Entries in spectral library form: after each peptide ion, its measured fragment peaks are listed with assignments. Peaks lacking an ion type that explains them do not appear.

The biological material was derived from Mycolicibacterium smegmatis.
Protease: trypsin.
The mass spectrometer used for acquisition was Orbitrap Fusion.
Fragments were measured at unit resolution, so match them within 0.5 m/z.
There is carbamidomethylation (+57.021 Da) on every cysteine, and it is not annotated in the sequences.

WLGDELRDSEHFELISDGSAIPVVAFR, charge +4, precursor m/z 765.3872
175.14: 9 y1
197.13: 12 y3^2
272.19: 10 a2
344.72: 25 y6^2
393.24: 6 y3
492.31: 26 y4
591.37: 11 y5
592.40: 6 y5 isotope
669.97: 10 b11^2
688.45: 100 y6
689.47: 42 y6 isotope
808.08: 35 b13^2
864.67: 43 b14^2
964.77: 5 b16^2
1022.26: 10 b17^2
1050.81: 7 b18^2
1085.25: 19 b19-H2O^2
1094.22: 10 b19^2
1120.80: 12 b20-H2O^2
1129.82: 12 b20^2
Reliability: 0.99

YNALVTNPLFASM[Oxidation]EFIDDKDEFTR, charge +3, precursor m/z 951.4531
136.06: 66 Y immonium
261.17: 18 b2-NH3
278.13: 100 b2
349.21: 98 b3
350.14: 15 b3 isotope
398.27: 19 y6^2
434.26: 18 a4
462.24: 15 b4
552.32: 26 y4
795.43: 21 y6
910.51: 23 y7
1025.48: 24 y8
1026.50: 12 y8 isotope
1039.29: 56 y17^2
1146.94: 16 y19^2
1285.65: 11 y10
Reliability: 0.99